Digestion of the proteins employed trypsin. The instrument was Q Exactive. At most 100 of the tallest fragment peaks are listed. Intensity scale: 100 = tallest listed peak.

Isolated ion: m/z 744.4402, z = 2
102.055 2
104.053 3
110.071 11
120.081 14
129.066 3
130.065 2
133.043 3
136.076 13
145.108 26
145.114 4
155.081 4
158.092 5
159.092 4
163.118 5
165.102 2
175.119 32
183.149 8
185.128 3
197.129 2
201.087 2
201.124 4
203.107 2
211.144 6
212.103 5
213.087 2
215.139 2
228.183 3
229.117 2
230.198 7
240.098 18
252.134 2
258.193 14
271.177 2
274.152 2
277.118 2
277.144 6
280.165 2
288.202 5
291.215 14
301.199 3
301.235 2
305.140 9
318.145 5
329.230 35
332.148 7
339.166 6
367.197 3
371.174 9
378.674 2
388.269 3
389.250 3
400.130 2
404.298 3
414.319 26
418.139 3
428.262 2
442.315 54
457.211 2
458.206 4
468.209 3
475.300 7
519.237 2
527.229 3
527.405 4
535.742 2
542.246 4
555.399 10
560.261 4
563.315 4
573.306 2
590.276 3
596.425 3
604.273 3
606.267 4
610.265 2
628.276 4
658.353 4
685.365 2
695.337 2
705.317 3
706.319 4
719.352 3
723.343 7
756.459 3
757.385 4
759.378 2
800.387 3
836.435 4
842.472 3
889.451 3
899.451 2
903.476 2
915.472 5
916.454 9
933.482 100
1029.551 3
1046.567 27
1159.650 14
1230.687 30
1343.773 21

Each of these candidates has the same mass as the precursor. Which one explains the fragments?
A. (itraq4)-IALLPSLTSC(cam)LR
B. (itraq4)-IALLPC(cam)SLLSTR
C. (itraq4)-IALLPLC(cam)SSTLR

C ((itraq4)-IALLPLC(cam)SSTLR). Matched b and y ion counts: 11 for A, 10 for B and 14 for C.

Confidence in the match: almost certain
Matched peaks: 175.119 (y1), 288.202 (y2), 389.250 (y3), 563.315 (y5), 723.343 (y6), 836.435 (y7), 933.482 (y8), 1046.567 (y9), 1159.650 (y10), 1230.687 (y11), 258.193 (b1), 329.230 (b2), 442.315 (b3), 555.399 (b4), 158.092 (y1-NH3), 271.177 (y2-NH3), 706.319 (y6-NH3), 915.472 (y8-H2O), 916.454 (y8-NH3), 230.198 (a1), 301.235 (a2), 414.319 (a3), 527.405 (a4), 183.149 (internal-LP-CO), 185.128 (internal-AL), 197.129 (internal-TL-H2O), 211.144 (internal-LP), 215.139 (internal-TL), 371.174 (internal-PLC(cam)), 458.206 (internal-PLC(cam)S), 133.043 (Imm-C(cam)), 145.108 (tag ion)